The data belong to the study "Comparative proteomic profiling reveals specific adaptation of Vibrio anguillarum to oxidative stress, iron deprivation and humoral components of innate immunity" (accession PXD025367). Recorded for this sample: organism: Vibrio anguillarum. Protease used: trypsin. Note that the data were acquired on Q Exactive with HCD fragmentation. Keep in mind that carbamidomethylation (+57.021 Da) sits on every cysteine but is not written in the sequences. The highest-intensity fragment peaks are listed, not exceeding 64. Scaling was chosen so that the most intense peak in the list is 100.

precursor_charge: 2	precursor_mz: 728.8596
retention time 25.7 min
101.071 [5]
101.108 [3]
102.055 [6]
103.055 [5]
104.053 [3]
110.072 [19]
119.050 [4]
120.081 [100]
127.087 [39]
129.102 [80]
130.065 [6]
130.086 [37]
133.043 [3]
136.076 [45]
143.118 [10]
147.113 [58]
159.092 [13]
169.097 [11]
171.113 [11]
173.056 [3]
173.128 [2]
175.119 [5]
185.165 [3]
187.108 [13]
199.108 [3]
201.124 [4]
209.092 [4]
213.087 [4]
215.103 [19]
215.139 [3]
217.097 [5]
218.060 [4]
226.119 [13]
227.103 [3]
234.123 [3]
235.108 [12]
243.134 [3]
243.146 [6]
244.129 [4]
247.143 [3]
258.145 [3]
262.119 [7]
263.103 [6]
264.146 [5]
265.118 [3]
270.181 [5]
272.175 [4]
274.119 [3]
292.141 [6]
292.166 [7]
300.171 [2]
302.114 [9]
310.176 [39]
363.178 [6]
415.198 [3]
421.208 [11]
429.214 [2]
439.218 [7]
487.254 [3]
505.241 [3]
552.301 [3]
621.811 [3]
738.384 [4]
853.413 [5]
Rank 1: VDFNKDWIQ(+0.98)YK (firm, 99%)
Mods: deamidation on Q9 | Calculated mass: 1455.7034 Da | Observed mass: 1455.705 Da | Stretches of unproven order: V1-D2, F3-K5
Annotation: {"147.113": "y1", "310.176": "y2", "439.218": "y3", "552.301": "y4", "738.384": "y5", "853.413": "y6", "621.811": "y9++", "215.103": "b2", "129.102": "y1-H2O", "130.086": "y1-NH3", "292.166": "y2-H2O", "421.208": "y3-H2O", "187.108": "a2", "215.139": "internal IQ(+0.98)-CO", "234.123": "internal FN-CO", "235.108": "internal DF-CO", "243.134": "internal IQ(+0.98)", "243.146": "internal NK", "244.129": "internal KD", "262.119": "internal FN", "263.103": "internal DF", "272.175": "internal WI-CO", "274.119": "internal DW-CO", "300.171": "internal WI", "302.114": "internal DW", "415.198": "internal DWI", "429.214": "internal WIQ(+0.98)", "505.241": "internal DFNK", "101.108": "imm. K", "120.081": "imm. F", "136.076": "imm. Y", "159.092": "imm. W"}